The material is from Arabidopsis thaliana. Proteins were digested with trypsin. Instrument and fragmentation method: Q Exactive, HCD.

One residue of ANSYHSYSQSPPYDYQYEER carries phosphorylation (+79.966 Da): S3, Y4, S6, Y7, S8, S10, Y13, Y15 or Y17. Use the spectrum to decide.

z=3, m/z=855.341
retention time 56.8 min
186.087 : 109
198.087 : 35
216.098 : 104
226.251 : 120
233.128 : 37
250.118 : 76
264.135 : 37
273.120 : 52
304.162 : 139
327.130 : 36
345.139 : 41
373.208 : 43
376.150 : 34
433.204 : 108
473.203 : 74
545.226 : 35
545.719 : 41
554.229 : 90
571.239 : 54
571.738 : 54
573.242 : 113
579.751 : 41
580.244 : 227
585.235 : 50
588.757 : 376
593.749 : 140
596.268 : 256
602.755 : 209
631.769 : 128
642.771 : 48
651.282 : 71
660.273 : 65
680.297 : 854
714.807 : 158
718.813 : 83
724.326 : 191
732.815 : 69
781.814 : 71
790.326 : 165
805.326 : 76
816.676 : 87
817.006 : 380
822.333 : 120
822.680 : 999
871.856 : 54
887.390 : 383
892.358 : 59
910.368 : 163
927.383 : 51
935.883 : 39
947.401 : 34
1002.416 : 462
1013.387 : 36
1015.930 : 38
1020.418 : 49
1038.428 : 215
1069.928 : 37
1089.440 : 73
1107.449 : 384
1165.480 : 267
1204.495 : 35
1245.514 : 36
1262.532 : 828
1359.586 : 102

Assigned site S10: ANSYHSYSQS[Phospho]PPYDYQYEER. S10 accounts for b8 at 910.368 and b9 at 1038.428, which S8 cannot do. S10, not Y7, is consistent with b8 at 910.368 and b9 at 1038.428. y10^2 at 680.297, y8 at 1165.480 and y9 at 1262.532: consistent with S10, not with Y13.

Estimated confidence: very strong, 99%
Peaks accounted for:
y2: 304.162
y3: 433.204
y4: 596.268
y5: 724.326
y6: 887.390
y7: 1002.416
y8: 1165.480
y9: 1262.532
y9^2: 631.769
y10: 1359.586
y10^2: 680.297
b2: 186.087
b3: 273.120
b5: 573.242
b6: 660.273
b8: 910.368
b9: 1038.428
y9-17: 1245.514
y11-98^2: 714.807
y15-98^2: 947.401
y16-98^2: 1015.930
b7-18: 805.326
b8-18: 892.358
b9-18: 1020.418
b10-98: 1107.449
b10-98^2: 554.229
b11-98: 1204.495
b11-98^2: 602.755
b12-98^2: 651.282
b13-98^2: 732.815
b14-98^2: 790.326
b15-98^2: 871.856
b16-98^2: 935.883
precursor-98^3: 822.680
internal SQ-18: 198.087
internal SQ: 216.098
internal PYD: 376.150
internal PPYD: 473.203